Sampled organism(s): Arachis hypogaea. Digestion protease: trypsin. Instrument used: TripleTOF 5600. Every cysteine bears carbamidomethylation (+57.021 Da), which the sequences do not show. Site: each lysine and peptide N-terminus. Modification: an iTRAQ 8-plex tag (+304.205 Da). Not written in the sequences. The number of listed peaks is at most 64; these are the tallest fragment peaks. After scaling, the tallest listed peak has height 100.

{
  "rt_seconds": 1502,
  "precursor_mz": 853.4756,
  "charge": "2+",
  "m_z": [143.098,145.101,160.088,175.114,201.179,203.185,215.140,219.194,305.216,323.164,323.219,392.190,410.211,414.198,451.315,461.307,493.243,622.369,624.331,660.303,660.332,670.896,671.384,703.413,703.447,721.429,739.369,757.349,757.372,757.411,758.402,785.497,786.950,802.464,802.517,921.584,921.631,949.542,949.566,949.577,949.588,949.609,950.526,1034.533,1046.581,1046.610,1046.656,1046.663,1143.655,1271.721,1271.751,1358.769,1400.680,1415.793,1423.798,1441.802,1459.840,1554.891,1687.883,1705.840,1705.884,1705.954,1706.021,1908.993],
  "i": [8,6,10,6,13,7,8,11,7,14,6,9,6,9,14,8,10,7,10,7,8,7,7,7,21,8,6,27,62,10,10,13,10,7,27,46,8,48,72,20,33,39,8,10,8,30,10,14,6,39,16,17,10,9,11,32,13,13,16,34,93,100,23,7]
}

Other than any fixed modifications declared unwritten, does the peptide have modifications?
None.

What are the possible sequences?
- RLEVFPPQSTLD	0.99

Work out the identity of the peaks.
y6 (660.332) | y7 (757.372) | b1 (461.307) | b3 (703.447) | b4 (802.517) | b5 (949.577) | b6 (1046.610) | b8 (1271.751) | b9 (1358.769) | b10 (1459.840) | b11^2+ (786.950) | y7-H2O (739.369) | b4-NH3 (785.497) | b9-H2O^2+ (670.896) | b9-NH3^2+ (671.384) | b10-H2O (1441.802) | b11-H2O (1554.891) | a5 (921.584) | int(PQST) (414.198) | int(PPQSTL) (624.331)